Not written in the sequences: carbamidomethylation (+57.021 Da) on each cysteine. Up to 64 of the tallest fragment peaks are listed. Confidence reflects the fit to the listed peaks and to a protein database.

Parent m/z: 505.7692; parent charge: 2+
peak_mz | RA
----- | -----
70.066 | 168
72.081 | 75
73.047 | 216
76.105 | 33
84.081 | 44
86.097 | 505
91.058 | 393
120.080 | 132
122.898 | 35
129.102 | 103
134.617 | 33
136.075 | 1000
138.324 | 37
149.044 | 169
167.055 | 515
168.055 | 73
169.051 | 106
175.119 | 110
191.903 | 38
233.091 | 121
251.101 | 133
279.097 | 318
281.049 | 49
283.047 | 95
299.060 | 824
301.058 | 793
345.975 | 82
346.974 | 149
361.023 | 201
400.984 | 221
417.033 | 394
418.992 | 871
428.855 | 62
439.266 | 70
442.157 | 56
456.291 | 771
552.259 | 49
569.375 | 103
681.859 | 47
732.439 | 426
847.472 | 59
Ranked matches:
1. YDYIPAIR [0.99]
Formula: C48H71N11O13; Theoretical neutral mass: 1009.5233 Da; Matched intensity: 38%; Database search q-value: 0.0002; From protein: DUF4038 domain-containing protein (Fjoh_4089, A5FCH7); Protein positions: 388-395; Protein's organism: Flavobacterium johnsoniae; Observed mass: 1009.524 Da
Annotation: Imm-P 70.066; Imm-L/I 86.097; Imm-Y 136.075; y1 175.119; a2 251.101; b2 279.097; y4-NH3 439.266; b3 442.157; y4 456.291; y5 569.375; y6 732.439; y7 847.472

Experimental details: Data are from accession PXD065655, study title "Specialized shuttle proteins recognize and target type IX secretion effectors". Species of origin: Flavobacterium johnsoniae. Sample details: strain: CJ1827 (streptomycin-resistant derivative of ATCC 17061); material: cell lysate; medium: Casitone Yeast Extract (CYE); extract: anti-GFP co-immunoprecipitation after DSSO cross-linking. Digestion: trypsin. Data acquired on Q Exactive Plus. Charge deconvolution was applied to those fragments whose charge was readable.